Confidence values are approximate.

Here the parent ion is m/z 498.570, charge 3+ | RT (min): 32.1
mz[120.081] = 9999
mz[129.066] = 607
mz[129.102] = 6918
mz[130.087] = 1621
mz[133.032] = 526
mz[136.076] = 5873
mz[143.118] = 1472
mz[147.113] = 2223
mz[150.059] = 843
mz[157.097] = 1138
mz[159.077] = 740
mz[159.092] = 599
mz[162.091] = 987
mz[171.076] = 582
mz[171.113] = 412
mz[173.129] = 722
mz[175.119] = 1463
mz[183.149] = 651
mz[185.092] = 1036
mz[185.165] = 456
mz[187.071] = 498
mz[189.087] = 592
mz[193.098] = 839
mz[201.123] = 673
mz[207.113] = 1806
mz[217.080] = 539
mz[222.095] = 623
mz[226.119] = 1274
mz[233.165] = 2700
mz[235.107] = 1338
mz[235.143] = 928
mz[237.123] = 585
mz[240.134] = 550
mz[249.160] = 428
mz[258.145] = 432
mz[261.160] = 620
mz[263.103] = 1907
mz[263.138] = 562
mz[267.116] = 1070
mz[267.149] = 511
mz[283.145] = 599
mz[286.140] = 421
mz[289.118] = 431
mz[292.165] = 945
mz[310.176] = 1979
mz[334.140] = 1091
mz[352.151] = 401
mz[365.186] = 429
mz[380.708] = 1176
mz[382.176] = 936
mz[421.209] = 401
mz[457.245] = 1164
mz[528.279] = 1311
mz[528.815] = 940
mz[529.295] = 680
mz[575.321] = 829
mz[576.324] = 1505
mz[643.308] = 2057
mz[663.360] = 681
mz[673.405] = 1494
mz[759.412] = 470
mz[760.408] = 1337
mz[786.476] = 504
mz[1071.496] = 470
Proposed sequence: MYKEEGLN[Deamidated]AFYK (prob. 99%)
PTMs: deamidation on N8
Chemical formula: C69H100N14O21S
Theoretical neutral mass: 1492.6908 Da
Share of listed intensity explained: 48%
Bonds covered: 6 of 11
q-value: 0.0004
Source protein: Solute carrier family 25 member 3 (Slc25a3, Q8VEM8)
Location: 202-213
Peak annotations:
mz[120.081] = 9999 [imm(F)]
mz[129.066] = 607 [?]
mz[129.102] = 6918 [y1-H2O+]
mz[130.087] = 1621 [y1-NH3+]
mz[133.032] = 526 [?]
mz[136.076] = 5873 [imm(Y)]
mz[143.118] = 1472 [?]
mz[147.113] = 2223 [y1+]
mz[150.059] = 843 [?]
mz[157.097] = 1138 [?]
mz[159.077] = 740 [?]
mz[159.092] = 599 [?]
mz[162.091] = 987 [?]
mz[171.076] = 582 [?]
mz[171.113] = 412 [?]
mz[173.129] = 722 [?]
mz[175.119] = 1463 [?]
mz[183.149] = 651 [?]
mz[185.092] = 1036 [?]
mz[185.165] = 456 [?]
mz[187.071] = 498 [?]
mz[189.087] = 592 [?]
mz[193.098] = 839 [?]
mz[201.123] = 673 [?]
mz[207.113] = 1806 [?]
mz[217.080] = 539 [?]
mz[222.095] = 623 [?]
mz[226.119] = 1274 [?]
mz[233.165] = 2700 [?]
mz[235.107] = 1338 [?]
mz[235.143] = 928 [?]
mz[237.123] = 585 [?]
mz[240.134] = 550 [?]
mz[249.160] = 428 [?]
mz[258.145] = 432 [?]
mz[261.160] = 620 [?]
mz[263.103] = 1907 [?]
mz[263.138] = 562 [?]
mz[267.116] = 1070 [a2+]
mz[267.149] = 511 [?]
mz[283.145] = 599 [?]
mz[286.140] = 421 [int(GLN[Deamidated])]
mz[289.118] = 431 [?]
mz[292.165] = 945 [y2-H2O+]
mz[310.176] = 1979 [y2+]
mz[334.140] = 1091 [int(N[Deamidated]AF)]
mz[352.151] = 401 [?]
mz[365.186] = 429 [?]
mz[380.708] = 1176 [?]
mz[382.176] = 936 [int(AFY)]
mz[421.209] = 401 [int(YKE)]
mz[457.245] = 1164 [y3+]
mz[528.279] = 1311 [y4+]
mz[528.815] = 940 [?]
mz[529.295] = 680 [?]
mz[575.321] = 829 [?]
mz[576.324] = 1505 [?]
mz[643.308] = 2057 [y5+]
mz[663.360] = 681 [?]
mz[673.405] = 1494 [?]
mz[759.412] = 470 [?]
mz[760.408] = 1337 [?]
mz[786.476] = 504 [?]
mz[1071.496] = 470 [y9+]

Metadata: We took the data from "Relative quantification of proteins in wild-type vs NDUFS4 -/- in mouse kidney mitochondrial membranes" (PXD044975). This sample is of Mus musculus origin. Conditions of this sample: material: kidney mitochondrial membranes; genotype: wild type; health: healthy; time: age 4-5 weeks. The protein sample was treated with trypsin for digestion. The fragmentation method was HCD, and the measurements were made on Q Exactive HF.